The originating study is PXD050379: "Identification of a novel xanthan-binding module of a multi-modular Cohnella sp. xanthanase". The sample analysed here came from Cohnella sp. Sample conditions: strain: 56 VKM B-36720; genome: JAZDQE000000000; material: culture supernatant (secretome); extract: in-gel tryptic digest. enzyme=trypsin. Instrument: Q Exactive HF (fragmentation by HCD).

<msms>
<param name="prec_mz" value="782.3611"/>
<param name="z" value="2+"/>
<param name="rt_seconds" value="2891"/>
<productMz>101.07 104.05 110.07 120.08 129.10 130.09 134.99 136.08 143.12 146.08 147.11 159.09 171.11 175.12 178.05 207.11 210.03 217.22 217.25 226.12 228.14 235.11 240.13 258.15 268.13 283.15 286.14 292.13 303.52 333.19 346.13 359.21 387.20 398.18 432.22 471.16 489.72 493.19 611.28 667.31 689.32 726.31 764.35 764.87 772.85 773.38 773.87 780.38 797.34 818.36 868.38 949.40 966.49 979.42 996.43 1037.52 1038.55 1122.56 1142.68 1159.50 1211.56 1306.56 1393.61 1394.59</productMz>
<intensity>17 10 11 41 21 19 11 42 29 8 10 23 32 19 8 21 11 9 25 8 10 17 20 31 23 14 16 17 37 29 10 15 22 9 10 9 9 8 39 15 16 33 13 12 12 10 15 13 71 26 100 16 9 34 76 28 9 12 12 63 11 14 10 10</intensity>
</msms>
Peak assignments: y1 at 175.12; y3 at 333.19; y5 at 611.28; y6 at 726.31; y7 at 797.34; y8 at 868.38; y9 at 996.43; y10 at 1159.50; y11 at 1306.56; y12 at 1393.61; b2 at 171.11; b3 at 258.15; y9-17 at 979.42; y9-18^2 at 489.72; b3-18 at 240.13; b4-18 at 387.20; a2 at 143.12; int(SF-28) at 207.11; int(SF) at 235.11; int(YQ) at 292.13; imm(Q) at 101.07; imm(F) at 120.08; imm(Y) at 136.08
Proposed peptide: GLSFYQAADYDASR
Posterior probability: 0.99
Elemental formula: C69H98N18O24 | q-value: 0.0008 | From protein: Gfo/Idh/MocA family oxidoreductase (KB449_03405, A0ABT6TAX2) | Neutral mass: 1562.708 Da | Residues whose order the peaks leave open: G1-L2, Y10-D11, A12-S13